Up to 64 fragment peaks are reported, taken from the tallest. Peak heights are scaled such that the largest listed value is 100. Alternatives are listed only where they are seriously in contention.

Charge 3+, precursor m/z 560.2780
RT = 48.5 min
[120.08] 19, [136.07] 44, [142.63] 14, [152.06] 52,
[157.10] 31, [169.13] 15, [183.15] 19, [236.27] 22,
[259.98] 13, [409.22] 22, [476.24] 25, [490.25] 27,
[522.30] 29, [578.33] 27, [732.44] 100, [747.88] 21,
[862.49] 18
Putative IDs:
  SPGPSS(+79.97)PKEPLLFSR (probable, 85%)
  something unlisted (outside chance, 15%)
Theoretical neutral mass: 1677.8127 Da; Organism: Homo sapiens; Neutral mass: 1677.812 Da; Residues the ladder does not order: S1-P2, G3-E9, P10-L11, F13-R15
What each peak is: 409.22 [y3], 522.30 [y4], 732.44 [y6], 747.88 [y13²⁺], 578.33 [y10-H3PO4²⁺], 157.10 [a2], 120.08 [imm. F]

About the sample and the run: Source organism: Homo sapiens. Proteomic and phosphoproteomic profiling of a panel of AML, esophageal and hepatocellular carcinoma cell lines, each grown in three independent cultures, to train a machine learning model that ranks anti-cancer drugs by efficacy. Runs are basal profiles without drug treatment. Sample details: material: cancer cell line. The proteins were cleaved with trypsin. The peptides were measured on Q Exactive Plus.